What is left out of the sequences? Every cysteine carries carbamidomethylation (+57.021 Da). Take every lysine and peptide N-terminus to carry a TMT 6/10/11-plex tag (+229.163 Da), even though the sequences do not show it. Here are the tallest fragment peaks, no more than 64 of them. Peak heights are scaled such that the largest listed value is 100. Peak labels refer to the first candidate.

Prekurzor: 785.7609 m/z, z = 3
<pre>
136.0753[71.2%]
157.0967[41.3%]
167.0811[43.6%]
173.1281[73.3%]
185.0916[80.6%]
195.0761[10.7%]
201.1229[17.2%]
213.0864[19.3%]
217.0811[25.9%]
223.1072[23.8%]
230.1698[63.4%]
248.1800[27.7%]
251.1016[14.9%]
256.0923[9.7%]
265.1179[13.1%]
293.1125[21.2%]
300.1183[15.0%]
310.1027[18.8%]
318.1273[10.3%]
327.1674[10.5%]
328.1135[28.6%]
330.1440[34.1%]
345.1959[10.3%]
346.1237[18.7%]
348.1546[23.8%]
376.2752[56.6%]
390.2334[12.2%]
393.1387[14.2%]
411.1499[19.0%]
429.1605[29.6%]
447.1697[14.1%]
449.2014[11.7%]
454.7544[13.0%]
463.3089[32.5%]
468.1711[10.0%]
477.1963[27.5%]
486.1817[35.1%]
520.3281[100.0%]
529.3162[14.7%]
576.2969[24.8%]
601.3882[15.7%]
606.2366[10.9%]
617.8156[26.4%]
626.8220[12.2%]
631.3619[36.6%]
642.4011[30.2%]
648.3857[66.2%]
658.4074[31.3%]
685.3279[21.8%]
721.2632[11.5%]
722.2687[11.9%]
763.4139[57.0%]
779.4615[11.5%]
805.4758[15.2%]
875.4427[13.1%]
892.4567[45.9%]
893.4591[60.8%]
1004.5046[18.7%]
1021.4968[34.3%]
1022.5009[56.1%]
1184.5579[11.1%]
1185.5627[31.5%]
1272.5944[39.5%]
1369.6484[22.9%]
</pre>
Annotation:
376.2752 y1+
601.3882 y3+
658.4074 y4+
805.4758 y5+
529.3162 b3+
642.4011 b4+
779.4615 b5+
390.2334 b5++
454.7544 b6++
576.2969 b8++
626.8220 b9++
617.8156 b9-H2O++
230.1698 cleaved tag
Match: EGLIHEQDTVAQFGPQK (high)
Error: -1.2 ppm | Explained intensity: 18% | Bonds covered: 10 of 16 | Source protein: Gamma-tubulin complex component 5 (TUBGCP5, Q96RT8) | Residues: 857-873 | Species: Homo sapiens | Order taken from the database: E1-L3, Q7-D8, V10-Q12, P15-Q16

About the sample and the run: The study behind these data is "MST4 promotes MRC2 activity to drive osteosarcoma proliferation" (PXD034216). The specimen is from Homo sapiens. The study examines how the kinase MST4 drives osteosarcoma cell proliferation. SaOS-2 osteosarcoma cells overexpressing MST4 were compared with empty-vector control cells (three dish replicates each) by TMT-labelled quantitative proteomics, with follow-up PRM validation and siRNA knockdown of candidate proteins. Cell pellets lysed in SDT buffer, FASP trypsin digestion, TMT 6-plex labelling, high-pH reverse-phase fractionation, nanoLC C18 separation, Orbitrap data-dependent top10 HCD acquisition in positive mode. Recorded for this sample: strain: SaOS-2; material: osteosarcoma cells; tmt mix: MST4 overexpression and empty vector control, three replicates each. The peptides come from proteins digested with trypsin. The peptide ions were fragmented by HCD; the mass spectrometer was Orbitrap Fusion.